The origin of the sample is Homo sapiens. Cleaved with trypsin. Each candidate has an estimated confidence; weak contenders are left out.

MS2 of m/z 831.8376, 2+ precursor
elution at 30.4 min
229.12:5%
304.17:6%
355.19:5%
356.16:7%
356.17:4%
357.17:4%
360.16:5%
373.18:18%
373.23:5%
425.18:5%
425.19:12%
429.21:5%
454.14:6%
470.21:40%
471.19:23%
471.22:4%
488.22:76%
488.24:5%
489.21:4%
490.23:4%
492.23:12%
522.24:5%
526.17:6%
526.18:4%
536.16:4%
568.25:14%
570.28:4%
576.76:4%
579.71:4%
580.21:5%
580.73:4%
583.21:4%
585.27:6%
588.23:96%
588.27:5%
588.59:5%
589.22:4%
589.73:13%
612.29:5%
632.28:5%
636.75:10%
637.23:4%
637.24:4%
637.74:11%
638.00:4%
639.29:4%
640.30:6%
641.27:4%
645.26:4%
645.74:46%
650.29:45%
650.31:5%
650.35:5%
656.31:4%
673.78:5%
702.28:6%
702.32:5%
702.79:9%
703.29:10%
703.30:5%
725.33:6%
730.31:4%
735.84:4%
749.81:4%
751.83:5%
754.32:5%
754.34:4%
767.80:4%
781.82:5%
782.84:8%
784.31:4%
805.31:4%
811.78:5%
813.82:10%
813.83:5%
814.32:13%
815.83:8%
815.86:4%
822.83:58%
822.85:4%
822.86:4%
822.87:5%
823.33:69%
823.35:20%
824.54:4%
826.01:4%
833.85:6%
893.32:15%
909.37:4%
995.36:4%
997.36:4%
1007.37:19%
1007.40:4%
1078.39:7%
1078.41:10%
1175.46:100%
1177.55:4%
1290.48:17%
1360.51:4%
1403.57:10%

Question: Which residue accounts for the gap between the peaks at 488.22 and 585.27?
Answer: The peaks are 97.05 apart, matching proline (P) with residue mass 97.05.

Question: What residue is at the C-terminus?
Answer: Arginine, i.e. R.

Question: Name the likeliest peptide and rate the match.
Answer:
1) QMLDPANY(+79.97)GTGMER (confidence 99%)

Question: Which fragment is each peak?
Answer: y2 304.17; y4 492.23; y6 650.29; y7 893.32; y8 1007.37; y9 1078.41; y10 1175.46; y10(2+) 588.23; y11 1290.48; y11(2+) 645.74; y12 1403.57; y12(2+) 702.28; y13(2+) 767.80; b3 373.18; b4 488.22; b5 585.27; b6 656.31; y6-H2O 632.28; y10-NH3(2+) 579.71; y11-H2O(2+) 636.75; y11-NH3(2+) 637.23; b3-NH3 356.16; b4-H2O 470.21; b4-NH3 471.19; b5-NH3 568.25; b8-H2O 995.36; precursor-H3PO4(2+) 782.84; precursor-H2O(2+) 822.83; precursor-NH3(2+) 823.33; LD internal 229.12; MLD internal 360.16; PANY(+79.97) internal 526.17; y10-NH3(2+)+i 580.21; y12(2+)+i 702.79; y12(2+)+2i 703.29

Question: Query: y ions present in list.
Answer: y2, y4, y6, y7, y8, y9, y10, y11, y12 and y13.

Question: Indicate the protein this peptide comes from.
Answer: Proliferation marker protein Ki-67 (MKI67, P46013), residues 2048 to 2061.

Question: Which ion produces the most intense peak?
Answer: m/z 1175.46 is due to y10, that is, the last 10 residues (PANYGTGMER), charge 1+.